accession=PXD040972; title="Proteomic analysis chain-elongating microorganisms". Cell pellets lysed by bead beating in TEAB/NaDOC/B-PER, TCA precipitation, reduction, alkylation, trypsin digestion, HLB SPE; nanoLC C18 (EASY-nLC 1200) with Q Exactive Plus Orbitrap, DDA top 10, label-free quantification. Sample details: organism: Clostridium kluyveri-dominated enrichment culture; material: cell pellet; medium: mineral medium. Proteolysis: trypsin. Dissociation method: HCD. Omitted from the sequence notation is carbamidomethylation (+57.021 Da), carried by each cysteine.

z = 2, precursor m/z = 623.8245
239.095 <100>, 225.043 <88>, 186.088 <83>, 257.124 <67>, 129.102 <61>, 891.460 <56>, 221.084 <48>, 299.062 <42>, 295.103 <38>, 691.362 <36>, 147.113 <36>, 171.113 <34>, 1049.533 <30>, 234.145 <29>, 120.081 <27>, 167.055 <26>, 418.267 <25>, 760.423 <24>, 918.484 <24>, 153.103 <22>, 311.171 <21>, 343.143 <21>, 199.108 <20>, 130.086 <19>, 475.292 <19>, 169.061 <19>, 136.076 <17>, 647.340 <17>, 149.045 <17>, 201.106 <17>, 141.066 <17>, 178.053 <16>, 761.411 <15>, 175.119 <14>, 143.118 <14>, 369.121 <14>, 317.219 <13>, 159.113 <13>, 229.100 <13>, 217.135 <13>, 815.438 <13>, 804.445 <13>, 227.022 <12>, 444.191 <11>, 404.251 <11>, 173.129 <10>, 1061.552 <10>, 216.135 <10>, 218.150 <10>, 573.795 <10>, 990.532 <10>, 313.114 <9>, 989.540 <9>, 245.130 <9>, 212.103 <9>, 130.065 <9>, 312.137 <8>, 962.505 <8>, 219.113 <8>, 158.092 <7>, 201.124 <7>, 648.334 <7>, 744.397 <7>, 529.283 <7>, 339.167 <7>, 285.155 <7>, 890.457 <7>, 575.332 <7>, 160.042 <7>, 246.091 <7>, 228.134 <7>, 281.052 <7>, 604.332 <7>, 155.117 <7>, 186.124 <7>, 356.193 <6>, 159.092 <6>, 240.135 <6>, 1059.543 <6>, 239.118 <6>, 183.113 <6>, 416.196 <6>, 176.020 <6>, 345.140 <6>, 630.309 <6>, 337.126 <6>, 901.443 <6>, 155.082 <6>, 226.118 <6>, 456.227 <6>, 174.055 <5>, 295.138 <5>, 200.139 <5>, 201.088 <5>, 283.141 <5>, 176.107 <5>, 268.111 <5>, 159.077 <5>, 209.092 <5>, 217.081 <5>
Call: ANAVMLNDTGIK (99%)
Modifications: none
Molecular formula: C52H91N15O18S
Calculated monoisotopic mass: 1245.6387 Da
Mass error: -3.4 ppm
Backbone bonds with an ion: 8 of 11
Observed mass: 1245.634 Da
What each peak is: 129.102 = y1-H2O, 130.086 = y1-NH3, 147.113 = y1, 158.092 = a2, 169.061 = b2-NH3, 186.088 = b2, 257.124 = b3, 285.155 = internal-NAV, 317.219 = y3, 339.167 = b4-NH3, 356.193 = b4, 416.196 = internal-NAVM, 418.267 = y4, 630.309 = y6-NH3, 647.340 = y6, 760.423 = y7, 891.460 = y8, 990.532 = y9